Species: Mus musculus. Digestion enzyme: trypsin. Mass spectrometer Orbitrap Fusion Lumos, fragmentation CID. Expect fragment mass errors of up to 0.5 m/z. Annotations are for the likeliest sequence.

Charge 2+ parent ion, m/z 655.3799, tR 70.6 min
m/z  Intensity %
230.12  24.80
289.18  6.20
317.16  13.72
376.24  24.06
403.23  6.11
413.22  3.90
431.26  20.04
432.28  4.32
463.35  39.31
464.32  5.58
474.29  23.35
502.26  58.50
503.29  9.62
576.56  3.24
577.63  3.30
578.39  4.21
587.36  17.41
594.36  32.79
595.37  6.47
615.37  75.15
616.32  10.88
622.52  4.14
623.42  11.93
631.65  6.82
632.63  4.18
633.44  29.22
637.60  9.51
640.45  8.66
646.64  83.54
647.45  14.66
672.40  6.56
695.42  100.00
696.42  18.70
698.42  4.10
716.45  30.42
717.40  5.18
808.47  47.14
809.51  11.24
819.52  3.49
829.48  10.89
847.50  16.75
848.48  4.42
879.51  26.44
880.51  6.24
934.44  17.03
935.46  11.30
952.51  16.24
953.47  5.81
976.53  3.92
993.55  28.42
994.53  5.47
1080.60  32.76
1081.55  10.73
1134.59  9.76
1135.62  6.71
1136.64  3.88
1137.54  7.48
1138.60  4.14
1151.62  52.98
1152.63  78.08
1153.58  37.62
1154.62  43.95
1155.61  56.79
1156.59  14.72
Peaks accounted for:
y1+	376.24
y2+	463.35
y3+	594.36
y4+	695.42
y5+	808.47
y6+	879.51
y7+	993.55
b1+	317.16
b2+	431.26
b3+	502.26
b4+	615.37
b5+	716.45
b6+	847.50
b7+	934.44
y7-NH3+	976.53
b2-H2O+	413.22
b5-H2O+	698.42
b6-H2O+	829.48
a1+	289.18
a2+	403.23
a3+	474.29
a4+	587.36
a6+	819.52
p-H2O++	646.64
b2+ isotope	432.28
y2+ isotope	464.32
b3+ isotope	503.29
y3+ isotope	595.37
b4+ isotope	616.32
y4+ isotope	696.42
b5+ isotope	717.40
y5+ isotope	809.51
b6+ isotope	848.48
y6+ isotope	880.51
b7+ isotope	935.46
y7+ isotope	994.53
Proposed sequence: (tmt)-SNAITMSK(tmt)
Confidence: 99%
Elemental formula: C50[13C]8H102N12[15N]2O17S
Precursor mass error: -1.9 ppm
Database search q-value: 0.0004
Protein match: Nebulin (Neb, A0A571BF58)
Position in protein: 3923-3930
Observed mass: 1308.745 Da
Order taken from the database: none